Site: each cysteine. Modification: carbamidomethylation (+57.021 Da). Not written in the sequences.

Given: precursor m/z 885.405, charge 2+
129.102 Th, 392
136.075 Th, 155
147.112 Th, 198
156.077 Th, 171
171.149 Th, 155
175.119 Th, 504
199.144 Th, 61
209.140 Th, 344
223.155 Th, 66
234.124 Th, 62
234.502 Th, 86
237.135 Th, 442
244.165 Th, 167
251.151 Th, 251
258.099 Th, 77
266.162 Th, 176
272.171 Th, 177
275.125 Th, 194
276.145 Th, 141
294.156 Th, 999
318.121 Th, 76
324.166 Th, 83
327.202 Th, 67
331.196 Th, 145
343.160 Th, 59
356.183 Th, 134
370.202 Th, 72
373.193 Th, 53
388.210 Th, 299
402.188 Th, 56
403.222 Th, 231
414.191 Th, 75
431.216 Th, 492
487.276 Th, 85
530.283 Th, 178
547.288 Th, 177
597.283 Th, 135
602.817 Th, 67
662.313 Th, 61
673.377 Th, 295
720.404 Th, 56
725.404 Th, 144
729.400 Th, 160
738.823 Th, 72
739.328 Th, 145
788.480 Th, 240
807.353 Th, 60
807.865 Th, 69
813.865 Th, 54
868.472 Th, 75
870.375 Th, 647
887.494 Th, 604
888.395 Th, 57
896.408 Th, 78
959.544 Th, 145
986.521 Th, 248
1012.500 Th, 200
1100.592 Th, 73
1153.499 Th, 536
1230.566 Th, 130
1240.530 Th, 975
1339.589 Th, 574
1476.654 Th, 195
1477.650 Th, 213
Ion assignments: y1 +R = 175.119, y4 +YVC = 597.283, y7 +SGE = 870.375, y10 +PAD = 1153.499, y11 +S = 1240.530, y12 +V = 1339.589, y13 +H = 1476.654, y13^2 = 738.823, y14^2 +H = 807.353, b2 +[Carbamyl]-LH = 294.156, b3 +H = 431.216, b4 +V = 530.283, y2-NH3 = 318.121, b2-H2O = 276.145, a1 = 129.102, a2 = 266.162, a3 = 403.222, int(HV-CO) = 209.140, int(HV) = 237.135, int(HH) = 275.125, int(HVS) = 324.166, imm(Y) = 136.075, y13 isotope = 1477.650
Call: [Carbamyl]-LHHVSPADSGEYVCR (0.99)

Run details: Sample species: Homo sapiens. Sample details: material: lung tissue; clinical group: lung squamous cell carcinoma tumor; method: label-free LC-MS/MS, Q Exactive, basic reversed-phase fractionation; fraction: bRPLC fraction 09. Proteins were cut into peptides with trypsin. MS2 fragmentation method: HCD.